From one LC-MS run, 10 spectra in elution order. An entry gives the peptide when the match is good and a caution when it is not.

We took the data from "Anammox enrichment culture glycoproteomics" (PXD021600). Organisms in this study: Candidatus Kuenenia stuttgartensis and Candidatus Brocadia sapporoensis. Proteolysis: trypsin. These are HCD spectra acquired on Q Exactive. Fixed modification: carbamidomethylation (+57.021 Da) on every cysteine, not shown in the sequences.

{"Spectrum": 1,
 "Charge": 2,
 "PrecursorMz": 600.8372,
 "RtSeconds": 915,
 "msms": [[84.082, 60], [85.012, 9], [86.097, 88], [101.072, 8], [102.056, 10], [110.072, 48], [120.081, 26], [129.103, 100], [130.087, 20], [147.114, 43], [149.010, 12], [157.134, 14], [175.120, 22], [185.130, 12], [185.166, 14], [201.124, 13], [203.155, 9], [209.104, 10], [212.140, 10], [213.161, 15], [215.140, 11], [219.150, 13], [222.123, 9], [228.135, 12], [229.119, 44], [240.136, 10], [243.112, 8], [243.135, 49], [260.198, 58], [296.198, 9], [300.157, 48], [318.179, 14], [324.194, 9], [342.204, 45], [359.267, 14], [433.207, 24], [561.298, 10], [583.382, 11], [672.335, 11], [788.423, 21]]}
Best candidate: IDAIVQKDGNK (highly likely, 95%)
Modifications: none
Calculated mass: 1199.6510 Da
Explained intensity: 52%
Bonds covered: 7 of 10
Protein's organism: Kuenenia stuttgartiensis
Assigned peaks: 129.10: y1-18, 86.10: imm(L/I), 84.08: imm(K-17), 300.16: b3, 229.12: b2, 147.11: y1, 433.21: y4, 788.42: y7, 130.09: y1-17, 318.18: y3, 201.12: a2, 672.34: y6-17, 561.30: y5, 101.07: imm(Q)

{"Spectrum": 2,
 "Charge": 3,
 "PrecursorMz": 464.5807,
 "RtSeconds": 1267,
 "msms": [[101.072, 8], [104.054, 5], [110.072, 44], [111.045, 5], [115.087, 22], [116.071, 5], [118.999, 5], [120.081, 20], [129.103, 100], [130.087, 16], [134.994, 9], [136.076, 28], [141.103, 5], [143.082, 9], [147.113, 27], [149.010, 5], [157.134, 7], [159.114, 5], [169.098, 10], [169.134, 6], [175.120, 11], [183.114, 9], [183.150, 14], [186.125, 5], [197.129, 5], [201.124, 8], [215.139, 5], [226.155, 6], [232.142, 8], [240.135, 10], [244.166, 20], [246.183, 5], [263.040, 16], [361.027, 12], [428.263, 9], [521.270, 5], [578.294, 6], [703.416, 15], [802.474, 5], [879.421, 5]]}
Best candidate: AAIEKETAGCTIK (highly likely, 90%)
Modifications: only the fixed ones
Calculated mass: 1390.7126 Da
Explained intensity: 37%
Bonds covered: 5 of 12
Protein's organism: Kuenenia stuttgartiensis
Assigned peaks: 129.10: y1-18, 147.11: y1, 115.09: a2, 130.09: y1-17, 143.08: b2, 578.29: y5, 879.42: y8, 521.27: y4

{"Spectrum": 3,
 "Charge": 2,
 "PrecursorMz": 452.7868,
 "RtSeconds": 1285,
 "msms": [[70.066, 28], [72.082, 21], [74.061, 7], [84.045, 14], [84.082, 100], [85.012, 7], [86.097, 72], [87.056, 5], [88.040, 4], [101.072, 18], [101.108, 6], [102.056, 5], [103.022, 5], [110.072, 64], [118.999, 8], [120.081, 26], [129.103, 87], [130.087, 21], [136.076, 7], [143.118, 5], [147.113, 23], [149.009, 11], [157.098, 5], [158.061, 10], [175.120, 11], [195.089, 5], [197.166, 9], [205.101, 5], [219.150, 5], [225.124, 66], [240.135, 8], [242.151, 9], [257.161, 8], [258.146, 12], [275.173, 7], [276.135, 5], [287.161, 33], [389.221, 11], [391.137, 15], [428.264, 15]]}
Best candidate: no peptide assigned

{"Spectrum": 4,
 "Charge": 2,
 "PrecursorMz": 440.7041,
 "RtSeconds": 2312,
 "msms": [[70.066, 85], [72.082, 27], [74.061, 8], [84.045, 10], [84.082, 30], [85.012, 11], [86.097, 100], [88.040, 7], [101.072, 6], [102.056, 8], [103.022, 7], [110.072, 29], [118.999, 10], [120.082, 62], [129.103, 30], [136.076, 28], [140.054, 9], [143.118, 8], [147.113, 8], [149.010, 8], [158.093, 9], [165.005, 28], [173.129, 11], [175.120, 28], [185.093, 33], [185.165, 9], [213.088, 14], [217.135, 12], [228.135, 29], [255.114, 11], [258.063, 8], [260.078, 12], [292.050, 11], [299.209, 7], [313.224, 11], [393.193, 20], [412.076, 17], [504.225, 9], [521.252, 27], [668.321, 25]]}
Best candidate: (-17.03)-QTFSVCR (about even, 45%)
Assigned peaks: 120.08: imm(F), 185.09: a2, 175.12: y1, 72.08: imm(V), 521.25: y4, 668.32: y5, 213.09: b2, 84.05: a1, 504.23: y4-17, 158.09: y1-17, 74.06: imm(T), 101.07: imm(Q)

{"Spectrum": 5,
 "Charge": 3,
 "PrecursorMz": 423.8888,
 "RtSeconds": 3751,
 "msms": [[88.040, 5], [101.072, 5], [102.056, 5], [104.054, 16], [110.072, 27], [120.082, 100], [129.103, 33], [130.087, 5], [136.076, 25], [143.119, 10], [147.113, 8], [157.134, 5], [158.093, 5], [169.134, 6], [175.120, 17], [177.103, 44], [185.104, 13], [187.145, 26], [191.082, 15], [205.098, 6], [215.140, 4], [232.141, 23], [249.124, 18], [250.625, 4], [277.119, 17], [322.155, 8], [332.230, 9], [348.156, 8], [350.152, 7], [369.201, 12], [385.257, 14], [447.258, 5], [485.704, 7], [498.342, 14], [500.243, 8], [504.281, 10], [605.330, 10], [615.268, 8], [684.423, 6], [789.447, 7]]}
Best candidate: unidentified

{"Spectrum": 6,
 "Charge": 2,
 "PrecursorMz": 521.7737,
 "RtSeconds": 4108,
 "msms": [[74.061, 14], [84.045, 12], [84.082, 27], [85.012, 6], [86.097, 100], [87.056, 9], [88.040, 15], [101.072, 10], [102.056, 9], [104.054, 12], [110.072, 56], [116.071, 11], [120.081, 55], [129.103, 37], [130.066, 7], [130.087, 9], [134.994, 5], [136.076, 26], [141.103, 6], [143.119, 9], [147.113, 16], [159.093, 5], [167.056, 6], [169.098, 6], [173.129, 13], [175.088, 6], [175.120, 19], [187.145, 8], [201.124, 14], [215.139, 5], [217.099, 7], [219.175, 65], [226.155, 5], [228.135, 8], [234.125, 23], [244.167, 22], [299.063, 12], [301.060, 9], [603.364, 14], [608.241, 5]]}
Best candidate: none found

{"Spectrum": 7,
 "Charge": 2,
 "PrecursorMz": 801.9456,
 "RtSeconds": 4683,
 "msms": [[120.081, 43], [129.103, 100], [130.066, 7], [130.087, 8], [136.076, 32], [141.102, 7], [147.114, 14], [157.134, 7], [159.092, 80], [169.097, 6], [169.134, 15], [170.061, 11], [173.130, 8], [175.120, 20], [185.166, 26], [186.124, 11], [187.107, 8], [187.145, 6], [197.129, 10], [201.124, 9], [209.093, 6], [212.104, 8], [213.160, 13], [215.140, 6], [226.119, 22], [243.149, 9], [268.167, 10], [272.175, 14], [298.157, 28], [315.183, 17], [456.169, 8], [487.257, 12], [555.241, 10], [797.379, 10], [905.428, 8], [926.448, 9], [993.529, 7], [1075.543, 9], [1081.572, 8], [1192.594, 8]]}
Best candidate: no peptide assigned

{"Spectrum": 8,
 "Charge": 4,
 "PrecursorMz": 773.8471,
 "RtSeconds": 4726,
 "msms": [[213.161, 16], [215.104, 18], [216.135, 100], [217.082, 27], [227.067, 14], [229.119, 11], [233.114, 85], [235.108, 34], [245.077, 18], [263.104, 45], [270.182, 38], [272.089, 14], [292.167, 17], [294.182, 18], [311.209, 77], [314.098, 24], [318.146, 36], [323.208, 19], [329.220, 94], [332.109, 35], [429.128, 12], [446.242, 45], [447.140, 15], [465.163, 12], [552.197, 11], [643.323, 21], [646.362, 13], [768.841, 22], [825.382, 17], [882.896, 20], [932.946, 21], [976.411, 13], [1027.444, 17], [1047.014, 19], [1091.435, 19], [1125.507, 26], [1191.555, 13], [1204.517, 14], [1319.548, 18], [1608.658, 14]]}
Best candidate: SKLPGYKPPKYEDMDDLDSSDFDSEDV (highly likely, 90%)
Modifications: none
Calculated mass: 3091.3492 Da
Explained intensity: 70%
Bonds covered: 6 of 26
Protein's organism: Kuenenia stuttgartiensis
Assigned peaks: 216.14: b2, 329.22: b3, 233.11: y2, 311.21: b3-18, 446.24: internal-PGYK, 263.10: internal-DF, 318.15: internal-PGY, 332.11: internal-DSE, 235.11: internal-DF-28, 217.08: internal-SE, 314.10: internal-DSE-18, 932.95: b16^2+, 323.21: internal-KPP, 245.08: internal-ED, 215.10: y2-18, 292.17: internal-YK, 447.14: internal-DSED, 227.07: internal-ED-18, 646.36: b6, 1191.56: b21^2+, 465.16: internal-SDFD, 229.12: internal-DL

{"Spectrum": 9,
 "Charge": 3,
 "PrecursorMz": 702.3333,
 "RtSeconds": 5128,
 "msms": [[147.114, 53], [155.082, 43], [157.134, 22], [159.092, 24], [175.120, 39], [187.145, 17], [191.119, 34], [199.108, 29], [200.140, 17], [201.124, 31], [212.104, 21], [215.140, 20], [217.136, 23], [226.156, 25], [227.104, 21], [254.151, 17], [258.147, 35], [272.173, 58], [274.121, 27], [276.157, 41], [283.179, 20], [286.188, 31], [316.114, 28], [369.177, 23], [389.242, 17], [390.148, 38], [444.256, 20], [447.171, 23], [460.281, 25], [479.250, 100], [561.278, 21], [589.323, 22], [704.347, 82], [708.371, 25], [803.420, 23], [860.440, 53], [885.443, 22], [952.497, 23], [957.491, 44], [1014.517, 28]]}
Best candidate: no reliable match

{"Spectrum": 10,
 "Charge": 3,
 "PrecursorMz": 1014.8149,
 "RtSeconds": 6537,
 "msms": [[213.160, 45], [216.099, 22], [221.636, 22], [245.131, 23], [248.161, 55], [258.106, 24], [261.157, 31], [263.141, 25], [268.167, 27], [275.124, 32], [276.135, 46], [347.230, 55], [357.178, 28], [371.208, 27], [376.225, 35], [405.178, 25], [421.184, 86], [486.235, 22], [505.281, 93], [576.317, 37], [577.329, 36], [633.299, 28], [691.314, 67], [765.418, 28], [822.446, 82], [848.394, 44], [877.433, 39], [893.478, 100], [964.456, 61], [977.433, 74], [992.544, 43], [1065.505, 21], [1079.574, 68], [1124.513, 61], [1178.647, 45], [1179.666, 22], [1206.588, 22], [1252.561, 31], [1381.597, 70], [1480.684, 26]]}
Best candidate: no peptide assigned